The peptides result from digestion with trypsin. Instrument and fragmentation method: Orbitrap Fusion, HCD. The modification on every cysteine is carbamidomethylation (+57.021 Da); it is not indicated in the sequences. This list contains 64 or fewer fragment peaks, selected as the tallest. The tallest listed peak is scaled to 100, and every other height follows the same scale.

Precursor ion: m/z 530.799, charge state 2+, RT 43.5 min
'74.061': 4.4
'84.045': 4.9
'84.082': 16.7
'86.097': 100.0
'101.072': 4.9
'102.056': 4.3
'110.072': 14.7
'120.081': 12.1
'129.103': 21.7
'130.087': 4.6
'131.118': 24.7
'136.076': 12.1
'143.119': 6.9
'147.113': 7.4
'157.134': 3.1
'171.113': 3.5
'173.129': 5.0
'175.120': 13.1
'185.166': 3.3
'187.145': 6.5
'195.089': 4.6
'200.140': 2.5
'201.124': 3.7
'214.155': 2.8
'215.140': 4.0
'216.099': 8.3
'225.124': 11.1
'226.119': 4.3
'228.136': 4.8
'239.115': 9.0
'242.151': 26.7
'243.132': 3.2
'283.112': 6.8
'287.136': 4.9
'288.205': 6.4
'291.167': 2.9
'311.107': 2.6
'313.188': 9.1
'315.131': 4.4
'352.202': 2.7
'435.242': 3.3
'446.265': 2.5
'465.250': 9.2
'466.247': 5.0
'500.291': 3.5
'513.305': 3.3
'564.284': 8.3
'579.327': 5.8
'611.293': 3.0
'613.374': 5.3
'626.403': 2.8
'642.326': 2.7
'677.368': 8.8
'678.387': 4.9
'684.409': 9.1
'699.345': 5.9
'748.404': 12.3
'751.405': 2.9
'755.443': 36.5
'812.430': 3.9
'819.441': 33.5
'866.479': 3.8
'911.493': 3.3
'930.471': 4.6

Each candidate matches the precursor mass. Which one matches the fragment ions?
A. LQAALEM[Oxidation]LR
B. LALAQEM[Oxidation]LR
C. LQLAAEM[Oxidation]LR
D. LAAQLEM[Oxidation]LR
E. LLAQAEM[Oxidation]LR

Choose A, LQAALEM[Oxidation]LR.

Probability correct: 0.99
Peak annotations: L/I immonium 86.097; y7-CH4SO 755.443; y7 819.441; b2 242.151; y1 175.120; y6 748.404; b2-NH3 225.124; y8-H2O²⁺ 465.250; y6-CH4SO 684.409; b3 313.188; y5 677.368; y4 564.284; y2 288.205; y5-CH4SO 613.374; Q immonium 101.072; E-H2O immonium 84.045; y8-NH3 930.471; E immonium 102.056; y3 435.242; a2 214.155